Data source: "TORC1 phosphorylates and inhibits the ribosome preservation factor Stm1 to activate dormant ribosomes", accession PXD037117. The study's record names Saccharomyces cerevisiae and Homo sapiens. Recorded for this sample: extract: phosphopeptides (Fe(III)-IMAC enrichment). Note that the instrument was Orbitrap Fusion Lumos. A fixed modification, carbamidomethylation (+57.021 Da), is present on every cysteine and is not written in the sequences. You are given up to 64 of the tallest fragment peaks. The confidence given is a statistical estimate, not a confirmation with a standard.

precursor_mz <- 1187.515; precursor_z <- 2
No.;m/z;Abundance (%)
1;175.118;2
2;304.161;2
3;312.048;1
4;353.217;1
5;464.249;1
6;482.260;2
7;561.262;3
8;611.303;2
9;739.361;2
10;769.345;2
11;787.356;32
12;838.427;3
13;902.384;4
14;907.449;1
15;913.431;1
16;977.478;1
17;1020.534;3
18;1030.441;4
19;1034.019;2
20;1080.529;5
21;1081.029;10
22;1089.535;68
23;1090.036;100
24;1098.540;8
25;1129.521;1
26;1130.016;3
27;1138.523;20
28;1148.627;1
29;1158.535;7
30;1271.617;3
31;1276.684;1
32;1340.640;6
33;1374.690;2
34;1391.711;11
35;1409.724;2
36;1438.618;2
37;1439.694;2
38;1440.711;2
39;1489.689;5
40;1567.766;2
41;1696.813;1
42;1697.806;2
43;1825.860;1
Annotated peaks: {"y1": 175.118, "y2": 304.161, "b3-H3PO4": 353.217, "b4-H3PO4": 482.260, "y4": 561.262, "b5-H3PO4": 611.303, "b6-H3PO4": 739.361, "y12^2": 769.345, "y6": 787.356, "b7-H3PO4": 838.427, "y7": 902.384, "y15-H3PO4^2": 913.431, "y16-H3PO4^2": 977.478, "y8": 1030.441, "y17-H3PO4^2": 1034.019, "p-H3PO4^2": 1138.523, "y9": 1158.535, "y10": 1271.617, "y11-H3PO4": 1340.640, "y11": 1438.618, "b12-H3PO4": 1489.689, "y13-H3PO4": 1567.766, "y14-H3PO4": 1696.813, "y14-H3PO4 M+1": 1697.806, "y15-H3PO4": 1825.860}
Proposed sequence: (ac)-S(ph)LKEEQVS(ph)IKQDPEQEER (99%)
Modified residues: acetylation on the N-terminus, phosphorylation on S1 and phosphorylation on S8; Chemical formula: C92H154N26O43P2; Theoretical neutral mass: 2373.0138 Da; Explained intensity: 33%; Observed mass: 2373.015 Da